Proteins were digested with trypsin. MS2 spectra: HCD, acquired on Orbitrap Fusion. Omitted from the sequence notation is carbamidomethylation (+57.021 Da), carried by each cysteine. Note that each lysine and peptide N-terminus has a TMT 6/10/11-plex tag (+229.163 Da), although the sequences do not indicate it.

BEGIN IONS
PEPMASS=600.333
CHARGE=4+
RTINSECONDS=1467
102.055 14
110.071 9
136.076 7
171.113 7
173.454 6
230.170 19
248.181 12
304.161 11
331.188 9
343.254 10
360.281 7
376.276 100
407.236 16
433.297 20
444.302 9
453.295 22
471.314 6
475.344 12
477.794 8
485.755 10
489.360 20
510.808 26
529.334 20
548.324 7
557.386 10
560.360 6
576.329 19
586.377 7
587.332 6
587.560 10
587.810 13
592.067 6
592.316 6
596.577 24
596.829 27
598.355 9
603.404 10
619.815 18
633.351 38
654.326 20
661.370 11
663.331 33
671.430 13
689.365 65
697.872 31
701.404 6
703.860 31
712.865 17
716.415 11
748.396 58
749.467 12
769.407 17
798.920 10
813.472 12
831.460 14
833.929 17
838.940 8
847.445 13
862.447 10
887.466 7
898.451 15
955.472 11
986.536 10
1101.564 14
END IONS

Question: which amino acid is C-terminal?
Lysine, symbol K.

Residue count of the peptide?
Residues: 17.

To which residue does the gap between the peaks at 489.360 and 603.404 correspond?
The match is asparagine (N): gap 114.044, residue mass 114.043.

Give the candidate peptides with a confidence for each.
QLTEEDGVHSVIEENIK, 0.90

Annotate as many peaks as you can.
[(102.055, "Imm-E"), (110.071, "Imm-H"), (230.170, "tag ion"), (376.276, "y1"), (471.314, "b2"), (489.360, "y2"), (586.377, "y3-NH3"), (603.404, "y3"), (619.815, "b9(2+)"), (654.326, "b10-H2O(2+)"), (663.331, "b10(2+)"), (701.404, "b4"), (703.860, "b11-H2O(2+)"), (712.865, "b11(2+)"), (769.407, "b12(2+)"), (833.929, "b13(2+)"), (898.451, "b14(2+)"), (955.472, "b15(2+)"), (1101.564, "b8")]

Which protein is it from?
Acetyl-CoA carboxylase 1 (ACACA, Q13085), residues 2277 to 2293.

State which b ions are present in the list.
b2, b4, b8, b9, b10, b11, b12, b13, b14 and b15.